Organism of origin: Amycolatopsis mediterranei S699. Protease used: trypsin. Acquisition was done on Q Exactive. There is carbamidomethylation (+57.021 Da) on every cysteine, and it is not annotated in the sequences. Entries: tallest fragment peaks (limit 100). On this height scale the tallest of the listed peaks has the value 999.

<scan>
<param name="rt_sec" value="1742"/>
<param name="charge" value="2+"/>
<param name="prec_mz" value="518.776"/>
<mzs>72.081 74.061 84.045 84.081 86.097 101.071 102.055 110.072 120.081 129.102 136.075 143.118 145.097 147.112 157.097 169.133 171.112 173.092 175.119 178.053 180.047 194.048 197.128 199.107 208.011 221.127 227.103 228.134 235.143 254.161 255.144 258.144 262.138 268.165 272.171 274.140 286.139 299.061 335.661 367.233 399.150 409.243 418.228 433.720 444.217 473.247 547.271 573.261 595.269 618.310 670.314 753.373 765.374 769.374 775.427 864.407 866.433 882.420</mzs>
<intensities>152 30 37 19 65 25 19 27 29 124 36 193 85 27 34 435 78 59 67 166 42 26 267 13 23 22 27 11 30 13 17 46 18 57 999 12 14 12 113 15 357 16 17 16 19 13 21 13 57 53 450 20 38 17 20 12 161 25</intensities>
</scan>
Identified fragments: 72.08 imm V, 84.05 imm E-H2O, 102.06 imm E, 143.12 a2+, 169.13 VP-CO internal, 171.11 b2+, 175.12 y1+, 197.13 VP internal, 199.11 PE-CO internal, 227.10 PE internal, 254.16 y2-H2O+, 255.14 y2-NH3+, 268.17 b3+, 272.17 y2+, 335.66 y6++, 367.23 b4+, 399.15 PEGD internal, 433.72 y8++, 444.22 y4+, 573.26 y5+, 595.27 PVPEGD internal, 670.31 y6+, 765.37 b8+, 866.43 y8+
Proposed sequence: AVPVPEGDPR
Estimated probability: 99%
Modified residues: none | Molecular formula: C45H73N13O15 | Calculated mass: 1035.5349 Da | Share of listed intensity explained: 75% | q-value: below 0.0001 | From protein: Long-chain-fatty-acid--CoA ligase (RAM_42335, A0A9R0UDG6) | Measured neutral mass: 1035.537 Da | Order not fixed by the main ion series: A1-V2, G7-D8
Probably co-isolated: GVESDAAYVK (2+, m/z 519.76): 147.11 y1+, 157.10 b2+, 286.14 b3+, 409.24 y3+, 753.37 y7+, 882.42 y8+